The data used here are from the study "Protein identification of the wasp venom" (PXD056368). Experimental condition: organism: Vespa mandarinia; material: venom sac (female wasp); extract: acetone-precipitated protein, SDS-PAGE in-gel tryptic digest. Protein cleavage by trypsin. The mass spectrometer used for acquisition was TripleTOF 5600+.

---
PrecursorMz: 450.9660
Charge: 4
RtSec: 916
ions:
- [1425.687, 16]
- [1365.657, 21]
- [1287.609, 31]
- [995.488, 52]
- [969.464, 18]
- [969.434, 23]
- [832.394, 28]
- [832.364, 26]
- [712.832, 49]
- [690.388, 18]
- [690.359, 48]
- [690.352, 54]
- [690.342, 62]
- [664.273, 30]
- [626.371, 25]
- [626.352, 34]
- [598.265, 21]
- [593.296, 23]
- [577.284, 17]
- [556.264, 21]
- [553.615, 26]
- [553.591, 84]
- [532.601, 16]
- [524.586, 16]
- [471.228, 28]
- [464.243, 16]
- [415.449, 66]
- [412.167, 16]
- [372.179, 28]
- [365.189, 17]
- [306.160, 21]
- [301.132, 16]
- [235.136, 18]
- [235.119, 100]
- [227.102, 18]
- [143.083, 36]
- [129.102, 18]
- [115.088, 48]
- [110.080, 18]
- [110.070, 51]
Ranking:
1) AAPHHYEPAHPEVAM(ox)K	0.99
Formula: C80H117N23O23S; Monoisotopic mass: 1799.8413 Da; Explained intensity: 49%; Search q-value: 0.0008; Precursor neutral mass: 1799.835 Da; Residues the ladder does not order: P3-H4, Y6-E7, P8-H10, E12-V13, A14-K16
Annotated peaks: {"110.070": "Imm-H", "115.088": "a2", "129.102": "y1-18", "143.083": "b2", "365.189": "y3", "372.179": "internal PHH", "415.449": "y14^4", "553.591": "y14^3", "556.264": "b10^2", "577.284": "y15^3", "593.296": "y5", "626.352": "y6-64", "690.352": "y6", "712.832": "y12^2", "995.488": "y9", "1287.609": "y11"}